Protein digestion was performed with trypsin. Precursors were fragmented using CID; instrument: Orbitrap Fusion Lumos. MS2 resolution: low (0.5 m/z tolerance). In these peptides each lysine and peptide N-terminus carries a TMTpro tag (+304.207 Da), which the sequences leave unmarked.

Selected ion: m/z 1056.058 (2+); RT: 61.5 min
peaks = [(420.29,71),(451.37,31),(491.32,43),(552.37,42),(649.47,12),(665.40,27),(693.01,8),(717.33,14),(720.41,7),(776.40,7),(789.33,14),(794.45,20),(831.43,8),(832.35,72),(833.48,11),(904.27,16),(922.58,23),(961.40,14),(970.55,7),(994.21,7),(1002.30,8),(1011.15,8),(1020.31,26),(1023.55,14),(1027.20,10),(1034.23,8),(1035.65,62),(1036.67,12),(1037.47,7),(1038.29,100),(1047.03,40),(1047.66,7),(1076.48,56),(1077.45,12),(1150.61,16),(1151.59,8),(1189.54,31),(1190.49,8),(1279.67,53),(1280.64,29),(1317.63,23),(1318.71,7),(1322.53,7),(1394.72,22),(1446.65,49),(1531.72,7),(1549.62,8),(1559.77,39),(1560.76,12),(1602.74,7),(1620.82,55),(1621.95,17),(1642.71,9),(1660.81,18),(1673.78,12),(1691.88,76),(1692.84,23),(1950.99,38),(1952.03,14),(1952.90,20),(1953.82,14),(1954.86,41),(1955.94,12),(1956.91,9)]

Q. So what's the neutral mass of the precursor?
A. Neutral mass: 2110.101 Da; formula: (m/z − 1.00728) × 2.

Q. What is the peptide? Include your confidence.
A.
  DAPEDEDIQEITK (confidence 99%)

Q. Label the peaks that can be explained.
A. 451.37 -> y_1 | 552.37 -> y_2 | 665.40 -> y_3 | 794.45 -> y_4 | 922.58 -> y_5 | 1035.65 -> y_6 | 1150.61 -> y_7 | 1279.67 -> y_8 | 1394.72 -> y_9 | 1620.82 -> y_11 | 1691.88 -> y_12 | 420.29 -> b_1 | 491.32 -> b_2 | 717.33 -> b_4 | 832.35 -> b_5 | 961.40 -> b_6 | 1076.48 -> b_7 | 1189.54 -> b_8 | 1317.63 -> b_9 | 1446.65 -> b_10 | 1559.77 -> b_11 | 1660.81 -> b_12 | 776.40 -> y_4-18 | 1602.74 -> y_11-18 | 1673.78 -> y_12-18 | 1642.71 -> b_12-18 | 1531.72 -> a_11 | 1047.03 -> p-18^2 | 833.48 -> b_5 13C | 1036.67 -> y_6 13C | 1077.45 -> b_7 13C | 1151.59 -> y_7 13C | 1190.49 -> b_8 13C | 1280.64 -> y_8 13C | 1318.71 -> b_9 13C | 1560.76 -> b_11 13C | 1621.95 -> y_11 13C | 1692.84 -> y_12 13C

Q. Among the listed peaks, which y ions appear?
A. y1, y2, y3, y4, y5, y6, y7, y8, y9, y11 and y12.

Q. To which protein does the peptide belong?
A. Igloo, isoform A (igl, Q7JPS2), residues 190 to 202.